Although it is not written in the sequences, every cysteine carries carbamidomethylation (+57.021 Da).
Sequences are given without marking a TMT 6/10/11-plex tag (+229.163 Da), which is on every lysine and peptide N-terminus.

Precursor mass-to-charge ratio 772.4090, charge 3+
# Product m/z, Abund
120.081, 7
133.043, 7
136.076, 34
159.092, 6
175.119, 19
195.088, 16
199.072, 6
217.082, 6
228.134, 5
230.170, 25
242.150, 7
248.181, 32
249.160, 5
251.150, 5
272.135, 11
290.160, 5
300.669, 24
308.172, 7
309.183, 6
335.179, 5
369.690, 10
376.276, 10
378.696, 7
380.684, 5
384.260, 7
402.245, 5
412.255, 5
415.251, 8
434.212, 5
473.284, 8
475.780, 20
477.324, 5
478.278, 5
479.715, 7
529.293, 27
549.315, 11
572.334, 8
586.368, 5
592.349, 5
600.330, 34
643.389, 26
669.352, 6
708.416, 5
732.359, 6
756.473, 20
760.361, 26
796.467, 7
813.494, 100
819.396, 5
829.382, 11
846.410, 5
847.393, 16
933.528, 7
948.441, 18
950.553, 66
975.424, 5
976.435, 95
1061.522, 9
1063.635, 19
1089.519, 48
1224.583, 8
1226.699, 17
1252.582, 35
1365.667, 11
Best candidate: GQNACSEIYIHGLGLAINR
Confidence: 99%
Other candidates: nothing close
Modifications: only the fixed ones
Molecular formula: C97[13C]4H164N29[15N]O30S
Monoisotopic mass: 2314.2055 Da
Error: -0.1 ppm
Cleavages seen: 16 of 18
Protein: Ribonuclease P protein subunit p20 (POP7, O75817)
Residues whose order the peaks leave open: G1-Q2, I17-N18
Marked peaks: 175.12: y_1, 402.25: y_3, 473.28: y_4, 586.37: y_5, 643.39: y_6, 756.47: y_7, 813.49: y_8, 950.55: y_9, 475.78: y_9++, 1063.64: y_10, 1226.70: y_11, 415.25: b_2, 529.29: b_3, 600.33: b_4, 760.36: b_5, 847.39: b_6, 976.44: b_7, 1089.52: b_8, 1252.58: b_9, 1365.67: b_10, 272.14: y_2-NH3, 796.47: y_8-NH3, 933.53: y_9-NH3, 829.38: b_6-H2O, 572.33: a_4, 819.40: a_6, 948.44: a_7, 1061.52: a_8, 1224.58: a_9, 195.09: internal-HG, 199.07: internal-SE-H2O, 217.08: internal-SE, 228.13: internal-IN, 242.15: internal-GLA, 251.15: internal-IH, 308.17: internal-IHG, 412.26: internal-LAIN, 133.04: immonium C(cam), 136.08: immonium Y, 230.17: intact tag

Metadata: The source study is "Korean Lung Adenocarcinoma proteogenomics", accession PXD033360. This one is from Homo sapiens. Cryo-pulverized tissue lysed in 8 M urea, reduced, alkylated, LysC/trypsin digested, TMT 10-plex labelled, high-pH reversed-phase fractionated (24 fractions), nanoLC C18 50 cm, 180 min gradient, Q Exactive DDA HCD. The protease used was trypsin. Spectra were recorded on Q Exactive using HCD fragmentation.